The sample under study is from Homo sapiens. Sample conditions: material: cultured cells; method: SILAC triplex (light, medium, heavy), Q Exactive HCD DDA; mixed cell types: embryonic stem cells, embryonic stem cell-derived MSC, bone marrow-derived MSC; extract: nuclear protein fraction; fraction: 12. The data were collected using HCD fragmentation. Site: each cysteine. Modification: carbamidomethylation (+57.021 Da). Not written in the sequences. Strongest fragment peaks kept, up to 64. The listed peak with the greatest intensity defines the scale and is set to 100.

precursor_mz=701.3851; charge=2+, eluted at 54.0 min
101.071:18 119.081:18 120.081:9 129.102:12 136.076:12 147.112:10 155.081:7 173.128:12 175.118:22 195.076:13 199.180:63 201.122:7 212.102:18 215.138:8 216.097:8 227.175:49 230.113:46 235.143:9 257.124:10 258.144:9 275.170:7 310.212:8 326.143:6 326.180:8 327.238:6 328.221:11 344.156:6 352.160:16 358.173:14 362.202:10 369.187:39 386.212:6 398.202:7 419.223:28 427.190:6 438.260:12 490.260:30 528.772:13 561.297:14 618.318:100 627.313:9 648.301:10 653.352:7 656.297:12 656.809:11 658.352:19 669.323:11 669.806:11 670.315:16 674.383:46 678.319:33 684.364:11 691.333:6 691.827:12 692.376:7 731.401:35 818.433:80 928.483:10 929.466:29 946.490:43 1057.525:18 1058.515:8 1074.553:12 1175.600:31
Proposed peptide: LLTQQSIGAAGSQK
Chance of being right: 99%
Source protein: CUGBP Elav-like family member 1 (CELF1, Q92879)
Position in protein: 382-395
Protein's organism: Homo sapiens
Neutral mass: 1400.756 Da
Order not fixed by the main ion series: none
Labelled peaks:
m/z 618.32: y7
m/z 818.43: y9
m/z 199.18: a2
m/z 227.18: b2
m/z 230.11: internal TQ
m/z 946.49: y10
m/z 731.40: y8
m/z 1175.60: y12
m/z 490.26: y5
m/z 929.47: y10-NH3
m/z 419.22: y4
m/z 212.10: internal TQ-H2O
m/z 101.07: imm(Q)
m/z 1057.53: y11-NH3
m/z 561.30: y6
m/z 358.17: internal TQQ
m/z 528.77: y11-H2O++
m/z 173.13: internal SI-CO
m/z 129.10: y1-H2O
m/z 1074.55: y11
m/z 328.22: b3
m/z 257.12: internal QQ
m/z 362.20: y3
m/z 147.11: y1
m/z 928.48: y10-H2O
m/z 258.14: y2-NH3
m/z 310.21: b3-H2O
m/z 215.14: internal LT
m/z 216.10: internal QS
m/z 275.17: y2
m/z 201.12: internal SI
m/z 692.38: parent-H2O++
m/z 653.35: b6-H2O
m/z 326.14: internal QQS-H2O
m/z 344.16: internal QQS